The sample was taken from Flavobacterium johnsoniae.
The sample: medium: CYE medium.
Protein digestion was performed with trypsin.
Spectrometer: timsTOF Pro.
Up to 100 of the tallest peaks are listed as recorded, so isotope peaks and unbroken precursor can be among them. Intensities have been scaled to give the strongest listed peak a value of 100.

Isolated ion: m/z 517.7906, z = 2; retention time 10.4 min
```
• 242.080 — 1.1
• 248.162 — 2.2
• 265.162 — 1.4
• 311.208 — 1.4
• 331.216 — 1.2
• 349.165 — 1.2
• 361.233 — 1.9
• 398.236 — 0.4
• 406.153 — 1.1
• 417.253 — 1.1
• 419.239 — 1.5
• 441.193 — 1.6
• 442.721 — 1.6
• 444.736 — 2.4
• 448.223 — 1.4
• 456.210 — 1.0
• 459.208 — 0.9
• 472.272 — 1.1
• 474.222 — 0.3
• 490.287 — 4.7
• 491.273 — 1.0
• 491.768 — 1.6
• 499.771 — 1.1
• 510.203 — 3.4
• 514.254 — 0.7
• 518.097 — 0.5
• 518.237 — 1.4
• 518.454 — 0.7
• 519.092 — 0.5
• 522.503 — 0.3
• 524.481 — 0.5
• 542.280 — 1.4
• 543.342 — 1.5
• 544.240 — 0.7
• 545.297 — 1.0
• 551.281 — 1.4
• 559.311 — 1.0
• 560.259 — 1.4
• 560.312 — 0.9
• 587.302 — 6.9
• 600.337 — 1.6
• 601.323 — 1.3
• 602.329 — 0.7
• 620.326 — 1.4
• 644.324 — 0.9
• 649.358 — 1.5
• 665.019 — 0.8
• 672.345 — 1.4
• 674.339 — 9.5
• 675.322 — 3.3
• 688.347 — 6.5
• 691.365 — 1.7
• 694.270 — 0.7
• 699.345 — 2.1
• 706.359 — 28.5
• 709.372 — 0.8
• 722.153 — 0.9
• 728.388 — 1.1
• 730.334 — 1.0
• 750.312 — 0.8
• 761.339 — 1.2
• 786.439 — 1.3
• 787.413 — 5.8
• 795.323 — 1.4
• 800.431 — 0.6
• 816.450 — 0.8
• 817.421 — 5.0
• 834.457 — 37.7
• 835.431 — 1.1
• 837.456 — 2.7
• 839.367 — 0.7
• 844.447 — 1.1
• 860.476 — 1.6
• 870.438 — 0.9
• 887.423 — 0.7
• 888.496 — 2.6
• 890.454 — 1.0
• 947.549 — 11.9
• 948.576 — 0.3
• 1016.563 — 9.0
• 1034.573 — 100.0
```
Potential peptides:
  SLKSEEITK (0.90)
  SIKSEEITK (0.10)
Mass alone cannot separate the I and L versions.
Modified residues: none
Molecular formula: C44H79N11O17
Calculated mass: 1033.5655 Da
Stretches of unproven order: S4-E5
Labelled peaks, taking the likeliest candidate:
mz,ion
248.162,y(2)
311.208,b(3)-H2O
398.236,b(4)-H2O
444.736,b(8)++
459.208,int(SEEI)
472.272,y(4)-H2O
474.222,int(KSEE)
490.287,y(4)
545.297,b(5)
601.323,y(5)-H2O
602.329,y(5)-H2O M+1
674.339,b(6)
688.347,y(6)-H2O
706.359,y(6)
787.413,b(7)
816.450,y(7)-H2O
817.421,y(7)-NH3
834.457,y(7)
947.549,y(8)
1034.573,precursor